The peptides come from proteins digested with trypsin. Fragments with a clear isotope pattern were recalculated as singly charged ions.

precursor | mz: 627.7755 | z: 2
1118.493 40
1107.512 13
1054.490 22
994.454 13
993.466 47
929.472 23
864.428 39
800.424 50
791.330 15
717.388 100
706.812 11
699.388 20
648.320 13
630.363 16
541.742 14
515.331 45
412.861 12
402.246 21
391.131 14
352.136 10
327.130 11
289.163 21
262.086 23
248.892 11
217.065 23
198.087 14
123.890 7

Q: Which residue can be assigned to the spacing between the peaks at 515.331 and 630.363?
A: gap=115.032; residue=aspartate (D); residue mass=115.027

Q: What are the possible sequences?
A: M[Oxidation]NEM[Oxidation]SDLLNR (near certain, 99%)

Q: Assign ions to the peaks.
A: y(2) +NR (289.16) | y(3) +L (402.25) | y(4) +L (515.33) | y(5) +D (630.36) | y(6) +S (717.39) | y(7) +M[Oxidation] (864.43) | y(8) +E (993.47) | y(9) +N (1107.51) | b(2) +M[Oxidation]N (262.09) | b(3) +E (391.13) | y(6)-H2O (699.39) | y(7)-CH4SO (800.42) | y(8)-CH4SO (929.47) | b(2)-CH4SO (198.09) | b(3)-CH4SO (327.13)

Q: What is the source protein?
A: Uncharacterized protein LOC113498483 isoform X1 (LOC113498483, A0A7E5W108, Trichoplusia ni), residues 115 to 124.

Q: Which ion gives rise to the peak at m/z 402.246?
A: Peak at m/z 402.246, assigned y(3): the last 3 residues (LNR), charge 1+.

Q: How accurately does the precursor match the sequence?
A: The error is -1.3 ppm, given a calculated m/z of 627.7763.